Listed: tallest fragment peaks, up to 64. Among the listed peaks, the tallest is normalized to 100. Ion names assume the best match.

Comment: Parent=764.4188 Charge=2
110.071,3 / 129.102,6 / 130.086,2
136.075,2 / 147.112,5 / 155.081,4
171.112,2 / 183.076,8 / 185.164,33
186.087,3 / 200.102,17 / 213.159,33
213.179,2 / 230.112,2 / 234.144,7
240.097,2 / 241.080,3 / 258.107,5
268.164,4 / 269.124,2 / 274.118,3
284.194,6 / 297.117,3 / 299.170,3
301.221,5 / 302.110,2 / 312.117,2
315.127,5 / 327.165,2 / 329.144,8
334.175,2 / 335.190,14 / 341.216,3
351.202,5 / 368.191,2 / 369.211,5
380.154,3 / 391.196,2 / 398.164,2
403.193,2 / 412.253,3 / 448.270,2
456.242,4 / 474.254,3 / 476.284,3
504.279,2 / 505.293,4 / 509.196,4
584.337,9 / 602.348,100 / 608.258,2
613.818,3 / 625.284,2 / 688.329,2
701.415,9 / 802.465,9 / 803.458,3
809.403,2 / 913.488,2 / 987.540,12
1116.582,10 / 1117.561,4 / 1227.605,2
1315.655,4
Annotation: 147.112 -> y1 +K; 234.144 -> y2 +S; 335.190 -> y3 +T; 448.270 -> y4 +L; 505.293 -> y5 +G; 602.348 -> y6 +P; 701.415 -> y7 +V; 802.465 -> y8 +T; 987.540 -> y10 +GQ; 1116.582 -> y11 +E; 213.159 -> b2 +LV; 284.194 -> b3 +A; 412.253 -> b4 +Q; 129.102 -> y1-H2O; 130.086 -> y1-NH3; 584.337 -> y6-H2O; 913.488 -> y9-NH3; 1227.605 -> y12-NH3; 613.818 -> y12-H2O 2+; 809.403 -> b8-H2O; 185.164 -> a2; 155.081 -> internal-PG; 171.112 -> internal-VA; 186.087 -> internal-GQ; 200.102 -> internal-AQ; 230.112 -> internal-QT; 240.097 -> internal-QE-H2O; 258.107 -> internal-QE; 268.164 -> internal-PGL; 297.117 -> internal-QEG-H2O; 299.170 -> internal-VAQ; 315.127 -> internal-QEG; 329.144 -> internal-AQE; 369.211 -> internal-PGLT; 456.242 -> internal-PGLTS
Peptide matches:
#1 LVAQEGQTVPGLTSK 0.99
Modified residues: none
Formula: C66H114N18O23
Calculated monoisotopic mass: 1526.8304 Da
Error: -4.8 ppm
Intensity explained: 80%
Protein: DNA topoisomerase 1 (topA, A0A0K2G8P4)
Location: 467-481
Taxon: Nitrospira moscoviensis
Observed mass: 1526.823 Da
Residues whose order the peaks leave open: L1-V2, G6-Q7

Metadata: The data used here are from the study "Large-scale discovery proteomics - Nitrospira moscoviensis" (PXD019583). The sample is from Nitrospira moscoviensis. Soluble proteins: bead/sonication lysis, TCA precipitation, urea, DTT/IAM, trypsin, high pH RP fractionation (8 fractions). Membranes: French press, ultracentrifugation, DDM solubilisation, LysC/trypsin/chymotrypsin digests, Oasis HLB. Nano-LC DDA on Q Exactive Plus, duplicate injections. Proteins were cut into peptides with trypsin.